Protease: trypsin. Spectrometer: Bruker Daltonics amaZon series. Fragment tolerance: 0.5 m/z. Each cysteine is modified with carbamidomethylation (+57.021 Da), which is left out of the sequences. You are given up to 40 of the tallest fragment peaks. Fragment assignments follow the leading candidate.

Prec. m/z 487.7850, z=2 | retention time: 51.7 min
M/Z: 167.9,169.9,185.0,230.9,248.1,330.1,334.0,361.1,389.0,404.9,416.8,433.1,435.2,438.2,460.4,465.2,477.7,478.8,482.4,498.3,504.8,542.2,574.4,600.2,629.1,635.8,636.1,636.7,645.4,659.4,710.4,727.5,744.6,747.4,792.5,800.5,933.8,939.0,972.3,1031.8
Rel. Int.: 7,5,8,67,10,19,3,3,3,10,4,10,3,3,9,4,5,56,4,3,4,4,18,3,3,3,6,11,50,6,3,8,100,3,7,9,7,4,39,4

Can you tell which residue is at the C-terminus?
Lysine, symbol K.

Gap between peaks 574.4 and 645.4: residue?
The interval measures 71.0 and matches alanine (A), residue mass 71.0.

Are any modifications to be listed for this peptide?
No reportable modification.

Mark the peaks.
248.1 [y(2)], 460.4 [y(4)], 574.4 [y(5)], 645.4 [y(6)], 744.6 [y(7)], 330.1 [b(3)], 498.3 [b(5)-17], 710.4 [b(7)-17], 800.5 [a(8)], 230.9 [y(4)^2 or b(2)], 478.8 [precursor-18^2]

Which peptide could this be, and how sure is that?
TEVANVLTK
Posterior probability: 99%
Other contenders: none

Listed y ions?
y2, y4, y5, y6 and y7.